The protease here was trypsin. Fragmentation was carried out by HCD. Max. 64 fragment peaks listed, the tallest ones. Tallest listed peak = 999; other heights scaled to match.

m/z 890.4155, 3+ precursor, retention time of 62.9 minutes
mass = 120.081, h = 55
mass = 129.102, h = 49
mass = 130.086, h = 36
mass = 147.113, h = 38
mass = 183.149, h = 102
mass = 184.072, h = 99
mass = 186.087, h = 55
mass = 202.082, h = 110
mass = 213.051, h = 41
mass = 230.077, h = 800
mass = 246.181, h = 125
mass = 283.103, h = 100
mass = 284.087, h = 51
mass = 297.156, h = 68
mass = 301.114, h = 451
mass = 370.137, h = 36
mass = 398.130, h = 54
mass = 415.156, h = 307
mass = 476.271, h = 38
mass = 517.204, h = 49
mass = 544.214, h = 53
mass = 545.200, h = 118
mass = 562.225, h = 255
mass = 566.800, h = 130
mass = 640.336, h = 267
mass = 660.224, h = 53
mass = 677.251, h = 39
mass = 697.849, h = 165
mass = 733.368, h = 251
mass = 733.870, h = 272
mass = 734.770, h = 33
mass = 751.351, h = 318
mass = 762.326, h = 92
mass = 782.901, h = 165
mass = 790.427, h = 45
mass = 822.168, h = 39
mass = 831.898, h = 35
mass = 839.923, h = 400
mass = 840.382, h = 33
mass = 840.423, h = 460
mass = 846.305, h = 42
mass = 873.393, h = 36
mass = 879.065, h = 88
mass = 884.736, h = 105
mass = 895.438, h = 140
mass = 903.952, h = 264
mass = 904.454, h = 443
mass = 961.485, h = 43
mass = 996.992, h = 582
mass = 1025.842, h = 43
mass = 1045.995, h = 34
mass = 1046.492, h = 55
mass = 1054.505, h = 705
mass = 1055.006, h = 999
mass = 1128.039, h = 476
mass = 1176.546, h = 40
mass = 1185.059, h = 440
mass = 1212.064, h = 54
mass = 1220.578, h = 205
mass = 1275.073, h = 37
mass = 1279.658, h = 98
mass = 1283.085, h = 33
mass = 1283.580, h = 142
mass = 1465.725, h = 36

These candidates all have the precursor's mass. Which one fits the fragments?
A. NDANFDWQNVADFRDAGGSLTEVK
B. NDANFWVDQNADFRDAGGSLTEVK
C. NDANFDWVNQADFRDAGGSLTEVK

A, which is NDANFDWQNVADFRDAGGSLTEVK.

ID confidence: 99%
Labelled peaks: 120.081 [imm F] | 129.102 [y1-H2O] | 130.086 [y1-NH3] | 147.113 [y1] | 186.087 [internal AN] | 202.082 [a2] | 213.051 [b2-NH3] | 230.077 [b2] | 246.181 [y2] | 283.103 [b3-H2O] | 284.087 [b3-NH3] | 301.114 [b3] | 398.130 [b4-NH3] | 415.156 [b4] | 476.271 [y4] | 544.214 [b5-H2O] | 545.200 [b5-NH3] | 562.225 [b5] | 566.800 [y11++] | 640.336 [y12++] | 660.224 [b6-NH3] | 677.251 [b6] | 697.849 [y13++] | 733.368 [y14++] | 733.870 [y14++ iso1] | 782.901 [y15++] | 790.427 [y8] | 839.923 [y16++] | 840.423 [y16++ iso1] | 846.305 [b7-NH3] | 884.736 [precursor-NH3+++] | 895.438 [y17-NH3++] | 903.952 [y17++] | 904.454 [y17++ iso1] | 996.992 [y18++] | 1045.995 [y19-NH3++] | 1046.492 [y19-NH3++ iso1] | 1054.505 [y19++] | 1055.006 [y19++ iso1] | 1128.039 [y20++] | 1176.546 [y21-NH3++] | 1185.059 [y21++] | 1212.064 [y22-NH3++] | 1220.578 [y22++] | 1279.658 [y12] | 1465.725 [y14]